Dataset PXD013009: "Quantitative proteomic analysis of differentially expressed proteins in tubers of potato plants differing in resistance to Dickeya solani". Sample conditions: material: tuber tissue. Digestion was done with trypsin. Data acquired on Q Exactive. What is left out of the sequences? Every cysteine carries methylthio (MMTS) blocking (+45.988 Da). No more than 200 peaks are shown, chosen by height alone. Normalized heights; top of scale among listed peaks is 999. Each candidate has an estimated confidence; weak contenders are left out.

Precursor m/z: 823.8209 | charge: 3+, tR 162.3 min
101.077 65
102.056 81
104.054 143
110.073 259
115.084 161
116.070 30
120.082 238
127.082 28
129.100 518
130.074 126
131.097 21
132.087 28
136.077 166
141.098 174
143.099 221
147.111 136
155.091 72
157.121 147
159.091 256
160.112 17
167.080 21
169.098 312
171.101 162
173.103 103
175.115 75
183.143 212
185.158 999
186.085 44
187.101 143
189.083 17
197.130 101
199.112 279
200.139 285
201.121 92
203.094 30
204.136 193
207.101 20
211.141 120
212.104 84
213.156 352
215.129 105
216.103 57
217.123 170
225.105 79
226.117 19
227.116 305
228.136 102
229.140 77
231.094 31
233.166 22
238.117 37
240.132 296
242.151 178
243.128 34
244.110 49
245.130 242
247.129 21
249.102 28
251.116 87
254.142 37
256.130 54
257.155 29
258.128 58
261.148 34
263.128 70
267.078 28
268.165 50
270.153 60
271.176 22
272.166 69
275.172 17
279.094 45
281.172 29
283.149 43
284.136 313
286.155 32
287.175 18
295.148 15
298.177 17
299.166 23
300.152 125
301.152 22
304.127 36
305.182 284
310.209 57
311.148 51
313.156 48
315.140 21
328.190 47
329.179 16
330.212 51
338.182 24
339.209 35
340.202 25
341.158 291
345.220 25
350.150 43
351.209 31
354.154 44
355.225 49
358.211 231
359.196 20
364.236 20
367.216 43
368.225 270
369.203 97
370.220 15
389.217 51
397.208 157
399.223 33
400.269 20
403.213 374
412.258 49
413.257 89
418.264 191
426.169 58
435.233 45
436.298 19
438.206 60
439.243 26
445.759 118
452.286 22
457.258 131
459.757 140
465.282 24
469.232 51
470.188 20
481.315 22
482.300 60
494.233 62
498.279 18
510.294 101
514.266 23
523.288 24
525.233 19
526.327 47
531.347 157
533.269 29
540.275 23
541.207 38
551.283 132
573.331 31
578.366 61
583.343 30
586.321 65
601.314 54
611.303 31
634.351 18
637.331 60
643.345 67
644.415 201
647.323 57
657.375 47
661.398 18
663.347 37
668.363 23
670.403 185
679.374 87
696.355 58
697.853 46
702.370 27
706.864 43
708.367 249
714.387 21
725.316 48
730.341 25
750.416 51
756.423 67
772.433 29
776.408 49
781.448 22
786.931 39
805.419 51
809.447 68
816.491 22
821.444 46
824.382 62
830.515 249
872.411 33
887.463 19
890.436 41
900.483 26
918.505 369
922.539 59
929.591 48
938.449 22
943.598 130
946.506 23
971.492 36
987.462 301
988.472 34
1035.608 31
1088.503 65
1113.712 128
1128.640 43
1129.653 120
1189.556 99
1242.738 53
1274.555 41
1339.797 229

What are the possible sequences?
- VLPAAKPGGEPLPEGLLWLLLTGK (0.99)

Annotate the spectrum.
147.111 y1, 204.136 y2, 305.182 y3, 418.264 y4, 531.347 y5, 830.515 y7, 943.598 y8, 1113.712 y10, 1242.738 y11, 1339.797 y12, 670.403 y12++, 213.156 b2, 310.209 b3, 452.286 b5, 129.100 y1-H2O, 287.175 y3-H2O, 201.121 y4-NH3++, 661.398 y12-H2O++, 330.212 b7-H2O++, 102.056 imm. E, 159.091 imm. W

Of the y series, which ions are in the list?
y1, y2, y3, y4, y5, y7, y8, y10, y11 and y12.

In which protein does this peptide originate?
Citrate synthase, mitochondrial (Q43175), residues 111 to 134; the same sequence is also encoded elsewhere (other genes: 1).

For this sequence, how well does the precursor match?
Theoretical m/z 823.8208; mass error +0.1 ppm.